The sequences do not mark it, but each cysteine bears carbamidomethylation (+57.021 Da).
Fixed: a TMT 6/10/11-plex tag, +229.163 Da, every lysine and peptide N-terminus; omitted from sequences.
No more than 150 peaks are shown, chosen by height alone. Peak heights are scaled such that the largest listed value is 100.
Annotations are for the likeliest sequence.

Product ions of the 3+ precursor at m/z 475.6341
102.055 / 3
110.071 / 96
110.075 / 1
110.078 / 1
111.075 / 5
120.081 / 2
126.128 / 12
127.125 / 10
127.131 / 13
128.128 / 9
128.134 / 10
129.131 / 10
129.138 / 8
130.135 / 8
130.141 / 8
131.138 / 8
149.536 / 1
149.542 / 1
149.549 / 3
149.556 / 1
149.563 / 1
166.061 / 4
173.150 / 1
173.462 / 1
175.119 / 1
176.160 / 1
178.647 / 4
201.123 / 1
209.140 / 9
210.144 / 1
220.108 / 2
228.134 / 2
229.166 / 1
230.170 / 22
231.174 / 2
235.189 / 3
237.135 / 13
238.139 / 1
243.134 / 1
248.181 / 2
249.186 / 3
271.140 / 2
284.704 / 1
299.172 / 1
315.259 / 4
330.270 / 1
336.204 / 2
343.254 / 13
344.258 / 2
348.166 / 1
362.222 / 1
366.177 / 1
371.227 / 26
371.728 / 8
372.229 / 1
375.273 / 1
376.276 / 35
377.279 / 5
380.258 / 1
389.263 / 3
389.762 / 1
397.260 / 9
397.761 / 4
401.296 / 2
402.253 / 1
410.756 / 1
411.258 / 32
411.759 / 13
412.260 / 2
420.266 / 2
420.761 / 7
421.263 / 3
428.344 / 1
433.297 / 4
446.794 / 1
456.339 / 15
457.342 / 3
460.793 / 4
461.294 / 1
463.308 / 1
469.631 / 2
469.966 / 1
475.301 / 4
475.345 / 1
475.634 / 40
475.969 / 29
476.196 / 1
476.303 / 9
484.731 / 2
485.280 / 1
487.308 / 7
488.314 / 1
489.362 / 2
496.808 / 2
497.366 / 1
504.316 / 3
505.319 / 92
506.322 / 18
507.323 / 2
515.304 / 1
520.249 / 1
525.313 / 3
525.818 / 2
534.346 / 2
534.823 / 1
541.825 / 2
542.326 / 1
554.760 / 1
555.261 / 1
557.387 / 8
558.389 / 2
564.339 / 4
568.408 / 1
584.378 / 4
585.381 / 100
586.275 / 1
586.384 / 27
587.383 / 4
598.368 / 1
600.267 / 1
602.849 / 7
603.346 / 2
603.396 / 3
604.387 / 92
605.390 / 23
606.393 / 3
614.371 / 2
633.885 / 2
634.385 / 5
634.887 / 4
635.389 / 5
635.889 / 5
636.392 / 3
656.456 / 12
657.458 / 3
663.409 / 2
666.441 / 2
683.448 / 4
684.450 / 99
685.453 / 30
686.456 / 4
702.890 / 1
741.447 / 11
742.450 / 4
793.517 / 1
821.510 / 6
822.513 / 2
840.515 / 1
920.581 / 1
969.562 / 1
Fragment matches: 376.276: y1 | 505.319: y2 | 604.387: y3 | 741.447: y4 | 371.227: y4²⁺ | 840.515: y5 | 420.761: y5²⁺ | 969.562: y6 | 485.280: y6²⁺ | 541.825: y7²⁺ | 343.254: b1 | 456.339: b2 | 585.381: b3 | 684.450: b4 | 821.510: b5 | 411.258: b5²⁺ | 920.581: b6 | 460.793: b6²⁺ | 525.313: b7²⁺ | 487.308: y2-H2O | 362.222: y4-H2O²⁺ | 666.441: b4-H2O | 402.253: b5-H2O²⁺ | 315.259: a1 | 428.344: a2 | 557.387: a3 | 656.456: a4 | 793.517: a5 | 469.631: p-H2O³⁺ | 475.634: p³⁺ | 209.140: internal VH-CO | 237.135: internal VH | 243.134: internal IE | 336.204: internal VHV | 348.166: internal EVH-H2O | 366.177: internal EVH | 102.055: imm E | 110.071: imm H | 230.170: tag ion | 126.128: reporter | 127.125: reporter | 127.131: reporter | 128.128: reporter | 128.134: reporter | 129.131: reporter | 129.138: reporter | 130.135: reporter | 130.141: reporter | 131.138: reporter | 111.075: imm H iso1 | 210.144: internal VH-CO iso1 | 231.174: tag ion iso1 | 238.139: internal VH iso1 | 344.258: b1 iso1 | 371.728: y4²⁺ iso1 | 372.229: y4²⁺ iso2 | 377.279: y1 iso1 | 411.759: b5²⁺ iso1 | 412.260: b5²⁺ iso2 | 421.263: y5²⁺ iso1 | 457.342: b2 iso1 | 461.294: b6²⁺ iso1 | 469.966: p-H2O³⁺ iso1 | 475.969: p³⁺ iso1 | 476.303: p³⁺ iso2 | 488.314: y2-H2O iso1 | 506.322: y2 iso1 | 507.323: y2 iso2 | 525.818: b7²⁺ iso1 | 542.326: y7²⁺ iso1 | 558.389: a3 iso1 | 586.384: b3 iso1 | 587.383: b3 iso2 | 605.390: y3 iso1 | 606.393: y3 iso2 | 657.458: a4 iso1 | 685.453: b4 iso1 | 686.456: b4 iso2 | 742.450: y4 iso1 | 822.513: b5 iso1
Shortlist: {"IIEVHVEK": 0.99}
Molecular formula: C60[13C]8H115N13[15N]2O17
Mass error: +0.0 ppm
Explained intensity: 87%
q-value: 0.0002
Protein: DnaJ homolog subfamily A member 4 (DNAJA4, Q8WW22)
Protein positions: 208-215

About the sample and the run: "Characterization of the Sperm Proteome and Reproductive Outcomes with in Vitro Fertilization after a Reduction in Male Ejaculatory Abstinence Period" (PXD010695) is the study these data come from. The sample comes from Homo sapiens. Experimental condition: material: sperm from semen; clinical group: normal. The proteins had been digested by trypsin. MS instrument: Orbitrap Fusion | fragmentation: HCD.